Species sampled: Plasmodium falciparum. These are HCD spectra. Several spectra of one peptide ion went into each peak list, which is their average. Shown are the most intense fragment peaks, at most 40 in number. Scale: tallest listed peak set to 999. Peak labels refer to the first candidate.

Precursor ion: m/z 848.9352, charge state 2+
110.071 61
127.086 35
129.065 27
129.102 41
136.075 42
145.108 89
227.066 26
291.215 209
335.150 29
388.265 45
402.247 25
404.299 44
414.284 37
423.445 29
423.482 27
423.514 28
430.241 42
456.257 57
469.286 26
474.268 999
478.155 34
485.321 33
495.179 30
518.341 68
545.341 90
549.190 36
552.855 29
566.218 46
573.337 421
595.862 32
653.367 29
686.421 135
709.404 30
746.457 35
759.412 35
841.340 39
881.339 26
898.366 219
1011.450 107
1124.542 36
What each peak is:
y2+: 335.150
y3+: 495.179
y4+: 566.218
y6+: 841.340
y7+: 898.366
y8+: 1011.450
y9+: 1124.542
b3+: 474.268
b4+: 573.337
b5+: 686.421
y3-NH3+: 478.155
y4-NH3+: 549.190
y7-NH3+: 881.339
b3-H2O+: 456.257
a4+: 545.341
cleaved tag: 145.108
First choice: (itraq4)-ITDVIIGFQAC(cam)C(cam)R (high)
Chemical formula: C70[13C]3H121N20[15N]O21S2 | Bonds covered: 8 of 12